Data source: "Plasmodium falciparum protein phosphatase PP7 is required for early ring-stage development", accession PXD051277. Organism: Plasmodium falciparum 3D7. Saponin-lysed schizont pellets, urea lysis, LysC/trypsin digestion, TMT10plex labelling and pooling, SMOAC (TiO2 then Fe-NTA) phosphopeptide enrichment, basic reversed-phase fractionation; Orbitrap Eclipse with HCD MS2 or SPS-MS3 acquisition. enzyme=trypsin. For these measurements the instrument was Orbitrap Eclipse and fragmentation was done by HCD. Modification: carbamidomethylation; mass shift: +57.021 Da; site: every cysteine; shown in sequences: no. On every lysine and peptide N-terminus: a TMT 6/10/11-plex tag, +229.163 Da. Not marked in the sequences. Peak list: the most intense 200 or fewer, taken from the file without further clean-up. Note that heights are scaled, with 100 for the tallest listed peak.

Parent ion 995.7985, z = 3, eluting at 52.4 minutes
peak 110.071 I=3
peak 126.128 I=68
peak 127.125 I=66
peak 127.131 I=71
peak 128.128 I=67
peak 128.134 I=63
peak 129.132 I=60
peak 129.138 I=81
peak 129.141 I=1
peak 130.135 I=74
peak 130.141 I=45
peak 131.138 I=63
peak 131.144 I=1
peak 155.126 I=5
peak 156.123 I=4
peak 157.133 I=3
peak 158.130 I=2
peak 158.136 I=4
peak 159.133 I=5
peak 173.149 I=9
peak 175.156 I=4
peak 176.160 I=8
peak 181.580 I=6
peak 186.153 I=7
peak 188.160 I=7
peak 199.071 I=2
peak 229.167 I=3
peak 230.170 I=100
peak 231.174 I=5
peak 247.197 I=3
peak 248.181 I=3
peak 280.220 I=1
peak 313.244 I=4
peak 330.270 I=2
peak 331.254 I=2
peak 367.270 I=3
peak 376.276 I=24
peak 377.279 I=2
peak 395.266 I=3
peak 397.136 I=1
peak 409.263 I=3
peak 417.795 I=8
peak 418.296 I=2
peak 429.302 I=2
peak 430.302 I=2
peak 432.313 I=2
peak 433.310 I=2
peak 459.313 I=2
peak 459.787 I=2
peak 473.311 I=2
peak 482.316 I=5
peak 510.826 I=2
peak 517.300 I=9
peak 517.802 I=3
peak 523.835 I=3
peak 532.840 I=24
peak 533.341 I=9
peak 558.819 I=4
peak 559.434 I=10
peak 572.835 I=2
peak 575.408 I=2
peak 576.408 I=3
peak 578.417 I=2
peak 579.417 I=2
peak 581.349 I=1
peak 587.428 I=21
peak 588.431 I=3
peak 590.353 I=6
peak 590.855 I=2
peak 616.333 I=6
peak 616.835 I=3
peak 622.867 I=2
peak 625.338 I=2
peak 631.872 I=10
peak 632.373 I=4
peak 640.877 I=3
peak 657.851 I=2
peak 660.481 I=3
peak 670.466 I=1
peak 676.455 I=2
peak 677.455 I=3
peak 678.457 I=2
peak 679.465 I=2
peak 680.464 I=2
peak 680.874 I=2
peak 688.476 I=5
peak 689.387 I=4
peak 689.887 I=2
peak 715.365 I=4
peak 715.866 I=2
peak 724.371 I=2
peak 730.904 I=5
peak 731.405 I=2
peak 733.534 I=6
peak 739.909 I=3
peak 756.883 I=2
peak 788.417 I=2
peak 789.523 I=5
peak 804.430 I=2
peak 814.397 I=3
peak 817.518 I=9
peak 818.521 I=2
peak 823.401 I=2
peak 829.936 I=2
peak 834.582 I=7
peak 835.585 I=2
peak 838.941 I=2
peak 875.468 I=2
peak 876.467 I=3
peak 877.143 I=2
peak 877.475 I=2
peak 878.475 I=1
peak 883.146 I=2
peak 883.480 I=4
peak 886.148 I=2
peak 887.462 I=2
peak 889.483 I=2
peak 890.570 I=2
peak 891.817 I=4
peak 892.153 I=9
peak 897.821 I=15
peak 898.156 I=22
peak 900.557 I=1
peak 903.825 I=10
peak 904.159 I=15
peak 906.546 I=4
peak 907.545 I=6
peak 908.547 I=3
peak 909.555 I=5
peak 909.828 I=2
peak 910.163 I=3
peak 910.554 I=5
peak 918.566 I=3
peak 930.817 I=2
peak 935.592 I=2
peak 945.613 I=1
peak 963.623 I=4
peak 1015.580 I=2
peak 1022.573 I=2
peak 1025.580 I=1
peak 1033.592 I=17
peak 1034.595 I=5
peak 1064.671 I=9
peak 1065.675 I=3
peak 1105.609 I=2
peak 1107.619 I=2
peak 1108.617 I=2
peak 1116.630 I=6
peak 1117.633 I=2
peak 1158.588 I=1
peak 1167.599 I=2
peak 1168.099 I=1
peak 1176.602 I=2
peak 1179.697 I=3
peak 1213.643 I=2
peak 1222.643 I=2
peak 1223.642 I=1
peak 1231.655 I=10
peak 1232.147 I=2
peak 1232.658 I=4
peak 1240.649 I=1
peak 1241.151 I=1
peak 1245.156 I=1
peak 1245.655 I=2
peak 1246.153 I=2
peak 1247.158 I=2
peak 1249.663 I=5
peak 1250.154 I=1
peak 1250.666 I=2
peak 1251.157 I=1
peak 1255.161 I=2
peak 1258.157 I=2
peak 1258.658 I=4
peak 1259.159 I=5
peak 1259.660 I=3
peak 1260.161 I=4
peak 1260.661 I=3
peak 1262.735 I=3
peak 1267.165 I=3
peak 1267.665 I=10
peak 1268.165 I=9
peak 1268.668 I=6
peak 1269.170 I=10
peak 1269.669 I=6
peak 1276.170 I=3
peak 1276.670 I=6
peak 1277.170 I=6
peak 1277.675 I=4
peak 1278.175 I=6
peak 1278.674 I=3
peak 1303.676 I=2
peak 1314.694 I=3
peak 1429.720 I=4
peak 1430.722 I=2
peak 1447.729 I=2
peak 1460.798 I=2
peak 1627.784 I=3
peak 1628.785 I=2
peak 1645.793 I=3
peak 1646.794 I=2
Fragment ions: 376.276 (y1 +K) | 733.534 (y2 +K) | 367.270 (y2++) | 834.582 (y3 +T) | 417.795 (y3++) | 963.623 (y4 +E) | 482.316 (y4++) | 1064.671 (y5 +T) | 532.840 (y5++) | 1179.697 (y6 +D) | 590.353 (y6++) | 587.428 (b1 +K) | 688.476 (b2 +T) | 817.518 (b3 +E) | 409.263 (b3++) | 918.566 (b4 +T) | 459.787 (b4++) | 1033.592 (b5 +D) | 517.300 (b5++) | 945.613 (y4-H2O) | 473.311 (y4-H2O++) | 523.835 (y5-H2O++) | 581.349 (y6-H2O++) | 1262.735 (y7-H3PO4) | 631.872 (y7-H3PO4++) | 689.387 (y8-H3PO4++) | 670.466 (b2-H2O) | 900.557 (b4-H2O) | 1015.580 (b5-H2O) | 1116.630 (b6-H3PO4) | 558.819 (b6-H3PO4++) | 1231.655 (b7-H3PO4) | 616.333 (b7-H3PO4++) | 559.434 (a1) | 660.481 (a2) | 789.523 (a3) | 890.570 (a4) | 230.170 (whole tag) | 126.128 (reporter ion) | 127.125 (reporter ion) | 127.131 (reporter ion) | 128.128 (reporter ion) | 128.134 (reporter ion) | 129.132 (reporter ion) | 129.138 (reporter ion) | 129.141 (reporter ion) | 130.135 (reporter ion) | 130.141 (reporter ion) | 131.138 (reporter ion) | 131.144 (reporter ion) | 231.174 (whole tag isotope) | 377.279 (y1 isotope) | 418.296 (y3++ isotope) | 517.802 (b5++ isotope) | 533.341 (y5++ isotope) | 588.431 (b1 isotope) | 590.855 (y6++ isotope) | 616.835 (b7-H3PO4++ isotope) | 632.373 (y7-H3PO4++ isotope) | 689.887 (y8-H3PO4++ isotope) | 818.521 (b3 isotope) | 835.585 (y3 isotope) | 1034.595 (b5 isotope) | 1065.675 (y5 isotope) | 1117.633 (b6-H3PO4 isotope) | 1232.658 (b7-H3PO4 isotope)
Proposed sequence: KTETDT[+79.9663]DT[+79.9663]DT[+79.9663]DTETKK
How sure: secure
Alternatives: none
Molecular formula: C104[13C]16H204N23[15N]4O53P3
Error: +0.3 ppm
Protein match: Uncharacterized protein (PF3D7_1419400, Q8ILQ6)
Species: Plasmodium falciparum
Order not fixed by the main ion series: T6-T10